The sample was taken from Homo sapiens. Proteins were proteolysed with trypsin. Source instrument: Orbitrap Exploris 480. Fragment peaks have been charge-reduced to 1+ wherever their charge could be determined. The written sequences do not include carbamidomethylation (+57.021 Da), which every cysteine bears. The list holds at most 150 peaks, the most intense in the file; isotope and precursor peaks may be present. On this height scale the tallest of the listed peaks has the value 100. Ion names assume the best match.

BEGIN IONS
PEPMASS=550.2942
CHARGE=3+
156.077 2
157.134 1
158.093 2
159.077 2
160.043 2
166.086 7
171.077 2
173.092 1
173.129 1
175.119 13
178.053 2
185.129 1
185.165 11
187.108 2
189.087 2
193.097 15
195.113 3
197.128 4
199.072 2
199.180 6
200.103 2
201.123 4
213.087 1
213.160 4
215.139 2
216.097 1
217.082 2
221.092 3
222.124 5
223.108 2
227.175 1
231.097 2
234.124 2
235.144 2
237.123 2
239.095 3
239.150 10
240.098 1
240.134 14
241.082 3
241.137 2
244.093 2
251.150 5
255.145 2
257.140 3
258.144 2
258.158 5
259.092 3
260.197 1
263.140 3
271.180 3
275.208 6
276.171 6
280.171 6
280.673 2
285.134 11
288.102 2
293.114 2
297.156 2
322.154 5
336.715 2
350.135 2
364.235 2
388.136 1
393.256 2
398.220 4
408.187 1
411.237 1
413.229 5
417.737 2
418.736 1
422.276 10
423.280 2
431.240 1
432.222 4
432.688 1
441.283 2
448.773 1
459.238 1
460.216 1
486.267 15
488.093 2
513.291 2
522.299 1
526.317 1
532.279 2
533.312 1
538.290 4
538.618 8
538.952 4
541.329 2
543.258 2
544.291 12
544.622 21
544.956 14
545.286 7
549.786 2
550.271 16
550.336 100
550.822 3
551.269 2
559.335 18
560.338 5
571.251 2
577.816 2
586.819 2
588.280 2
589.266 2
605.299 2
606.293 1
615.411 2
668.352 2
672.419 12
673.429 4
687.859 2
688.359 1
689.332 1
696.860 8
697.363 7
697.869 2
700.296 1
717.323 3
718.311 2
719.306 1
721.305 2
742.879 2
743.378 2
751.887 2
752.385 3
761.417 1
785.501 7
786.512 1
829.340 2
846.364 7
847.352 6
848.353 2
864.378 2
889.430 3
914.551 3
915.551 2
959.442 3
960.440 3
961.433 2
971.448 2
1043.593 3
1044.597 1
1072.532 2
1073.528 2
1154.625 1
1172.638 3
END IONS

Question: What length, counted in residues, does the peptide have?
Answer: The peptide is 13 residues long.

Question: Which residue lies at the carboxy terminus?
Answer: Lysine [K].

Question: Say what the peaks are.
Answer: 275.208 y2 | 422.276 y3 | 559.335 y4 | 280.171 y4++ | 672.419 y5 | 336.715 y5++ | 785.501 y6 | 393.256 y6++ | 914.551 y7 | 1043.593 y8 | 522.299 y8++ | 1172.638 y9 | 586.819 y9++ | 668.352 y10++ | 696.860 y11++ | 606.293 b5 | 864.378 b7 | 432.688 b7++ | 751.887 b12++ | 541.329 y4-H2O | 448.773 y7-H2O++ | 513.291 y8-H2O++ | 1154.625 y9-H2O | 577.816 y9-H2O++ | 687.859 y11-H2O++ | 239.150 b2-H2O | 240.134 b2-NH3 | 297.156 b3-NH3 | 459.238 b4-H2O | 460.216 b4-NH3 | 588.280 b5-H2O | 589.266 b5-NH3 | 717.323 b6-H2O | 718.311 b6-NH3 | 846.364 b7-H2O | 847.352 b7-NH3 | 959.442 b8-H2O | 1072.532 b9-H2O | 605.299 b10-H2O++ | 742.879 b12-H2O++ | 544.291 parent-H2O+++ | 544.622 parent-NH3+++ | 193.097 internal GY-CO | 199.180 internal II-CO | 221.092 internal GY | 227.175 internal II | 231.097 internal EE-CO | 241.082 internal EE-H2O | 251.150 internal IH | 257.140 internal HF-CO | 259.092 internal EE | 276.171 internal FK | 285.134 internal HF | 293.114 internal YE | 350.135 internal GYE | 364.235 internal IIH | 388.136 internal EEE | 398.220 internal IHF | 413.229 internal HFK | 526.317 internal IHFK | 241.137 b2-NH3 13C | 280.673 y4++ 13C | 423.280 y3 13C | 544.956 parent-NH3+++ 13C | 545.286 parent-NH3+++ 13C2 | 560.338 y4 13C | 688.359 y11-H2O++ 13C | 697.363 y11++ 13C | 697.869 y11++ 13C2 | 743.378 b12-H2O++ 13C | 752.385 b12++ 13C | 786.512 y6 13C | 848.353 b7-NH3 13C | 915.551 y7 13C | 960.440 b8-H2O 13C | 1044.597 y8 13C | 1073.528 b9-H2O 13C

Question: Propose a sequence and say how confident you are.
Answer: QKGYEEEIIHFKK, confident, 99%

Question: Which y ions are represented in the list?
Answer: y2, y3, y4, y5, y6, y7, y8, y9, y10 and y11.